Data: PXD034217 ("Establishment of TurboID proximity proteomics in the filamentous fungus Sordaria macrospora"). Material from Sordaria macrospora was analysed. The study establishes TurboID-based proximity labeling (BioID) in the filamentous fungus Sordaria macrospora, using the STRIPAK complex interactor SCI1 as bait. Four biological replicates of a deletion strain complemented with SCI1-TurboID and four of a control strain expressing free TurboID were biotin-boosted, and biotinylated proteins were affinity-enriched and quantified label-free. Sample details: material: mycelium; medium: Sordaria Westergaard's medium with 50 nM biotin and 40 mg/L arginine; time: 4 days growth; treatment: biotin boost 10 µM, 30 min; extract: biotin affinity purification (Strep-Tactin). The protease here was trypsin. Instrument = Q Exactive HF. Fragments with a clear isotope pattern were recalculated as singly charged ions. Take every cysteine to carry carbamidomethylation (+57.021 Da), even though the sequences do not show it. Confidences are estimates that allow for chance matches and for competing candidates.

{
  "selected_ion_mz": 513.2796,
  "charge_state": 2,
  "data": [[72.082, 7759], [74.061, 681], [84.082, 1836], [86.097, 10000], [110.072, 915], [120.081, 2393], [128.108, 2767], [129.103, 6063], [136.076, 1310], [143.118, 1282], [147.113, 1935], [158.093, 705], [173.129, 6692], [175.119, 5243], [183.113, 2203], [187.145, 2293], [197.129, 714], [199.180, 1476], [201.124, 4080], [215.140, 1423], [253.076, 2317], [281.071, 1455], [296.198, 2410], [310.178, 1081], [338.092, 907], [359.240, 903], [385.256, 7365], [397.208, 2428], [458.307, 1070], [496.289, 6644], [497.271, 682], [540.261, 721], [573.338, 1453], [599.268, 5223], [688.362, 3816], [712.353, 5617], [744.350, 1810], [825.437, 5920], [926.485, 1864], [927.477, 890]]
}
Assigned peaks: y1 at 147.113; y2 at 310.178; y3 at 397.208; y5 at 599.268; y6 at 712.353; y7 at 825.437; y8 at 926.485; b2 at 201.124; y1-18 at 129.103; b2-18 at 183.113; b3-18 at 296.198; a2 at 173.129; internal TL-28 at 187.145; internal TL-18 at 197.129; internal TL at 215.140; immonium V at 72.082; immonium T at 74.061; immonium K-17 at 84.082; immonium L/I at 86.097; immonium Y at 136.076
Best match: VTLLSDSYK (secure)
Modifications: none
Formula: C46H76N10O16
From protein: 26S proteasome regulatory subunit 8 homolog (SMACR_04125, A0A8S8ZHT0)
Location: 97-105
Protein's organism: Sordaria macrospora
Precursor neutral mass: 1024.545 Da
Order taken from the database: S5-D6